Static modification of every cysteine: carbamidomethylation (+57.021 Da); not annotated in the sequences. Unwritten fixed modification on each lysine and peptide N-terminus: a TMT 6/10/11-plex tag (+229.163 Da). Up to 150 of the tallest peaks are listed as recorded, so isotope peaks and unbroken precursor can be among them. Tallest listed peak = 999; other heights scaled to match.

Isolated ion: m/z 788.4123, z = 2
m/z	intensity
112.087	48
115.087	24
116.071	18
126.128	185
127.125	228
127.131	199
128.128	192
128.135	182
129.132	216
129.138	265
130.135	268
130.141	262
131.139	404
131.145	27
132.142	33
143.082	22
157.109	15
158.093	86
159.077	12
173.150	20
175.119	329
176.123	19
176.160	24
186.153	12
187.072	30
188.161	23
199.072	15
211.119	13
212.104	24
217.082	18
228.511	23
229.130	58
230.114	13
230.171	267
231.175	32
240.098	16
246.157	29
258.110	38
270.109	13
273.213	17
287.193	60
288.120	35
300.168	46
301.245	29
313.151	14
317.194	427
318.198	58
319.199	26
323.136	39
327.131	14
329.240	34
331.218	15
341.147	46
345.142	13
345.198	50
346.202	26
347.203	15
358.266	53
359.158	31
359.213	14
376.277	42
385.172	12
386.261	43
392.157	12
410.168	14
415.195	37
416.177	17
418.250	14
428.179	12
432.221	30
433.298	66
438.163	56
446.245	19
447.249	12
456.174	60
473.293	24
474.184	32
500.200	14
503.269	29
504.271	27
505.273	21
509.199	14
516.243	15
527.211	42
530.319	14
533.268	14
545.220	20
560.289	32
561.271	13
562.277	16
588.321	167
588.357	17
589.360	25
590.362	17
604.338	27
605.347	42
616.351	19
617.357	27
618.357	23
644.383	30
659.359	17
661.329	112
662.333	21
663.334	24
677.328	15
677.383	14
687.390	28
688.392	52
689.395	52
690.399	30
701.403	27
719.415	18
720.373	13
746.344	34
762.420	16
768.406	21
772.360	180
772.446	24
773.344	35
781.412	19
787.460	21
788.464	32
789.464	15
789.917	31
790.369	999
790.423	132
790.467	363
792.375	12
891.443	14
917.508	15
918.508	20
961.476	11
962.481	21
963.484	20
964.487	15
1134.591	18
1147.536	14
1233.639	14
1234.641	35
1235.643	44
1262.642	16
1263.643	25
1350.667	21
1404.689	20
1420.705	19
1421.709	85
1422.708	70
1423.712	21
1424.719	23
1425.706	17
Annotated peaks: 175.119 y1 +R, 246.157 y2 +A, 317.194 y3 +A, 432.221 y4 +D, 533.268 y5 +T, 661.329 y7 +GA, 790.369 y8 +E, 345.198 b1 +D, 446.245 b2 +T, 503.269 b3 +G, 616.351 b4 +I, 687.390 b5 +A, 157.109 y1-H2O, 158.093 y1-NH3, 229.130 y2-NH3, 300.168 y3-NH3, 415.195 y4-NH3, 516.243 y5-NH3, 772.360 y8-H2O, 773.344 y8-NH3, 418.250 a2, 588.357 a4, 115.087 int. AA-CO, 143.082 int. AA, 159.077 int. TG, 187.072 int. EG, 199.072 int. TD-H2O, 212.104 int. GAT-H2O, 217.082 int. TD, 230.114 int. GAT, 240.098 int. EGA-H2O, 258.110 int. EGA, 270.109 int. ATD-H2O, 288.120 int. ATD, 345.142 int. GATD, 359.158 int. EGAT, 112.087 imm R-NH3, 230.171 intact tag, 126.128 reporter, 127.125 reporter, 127.131 reporter, 128.128 reporter, 128.135 reporter, 129.132 reporter, 129.138 reporter, 130.135 reporter, 130.141 reporter, 131.139 reporter, 131.145 reporter, 132.142 reporter isotope, 176.123 y1 isotope, 231.175 intact tag isotope, 318.198 y3 isotope, 319.199 y3 2nd isotope, 346.202 b1 isotope, 447.249 b2 isotope, 662.333 y7 isotope
Top hit: DTGIAVEGATDAAR
Match confidence: 0.99
PTMs: only the fixed ones; Formula: C62[13C]4H111N18[15N]O25; Monoisotopic mass: 1574.8103 Da; Matched intensity: 66%; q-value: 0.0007; Stretches of unproven order: G8-A9

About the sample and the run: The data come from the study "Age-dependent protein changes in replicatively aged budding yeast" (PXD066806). Derived from Saccharomyces cerevisiae. Experimental condition: strain: BY4743 (diploid); material: isolated nuclei. Protease: trypsin. The spectra were recorded on Q Exactive.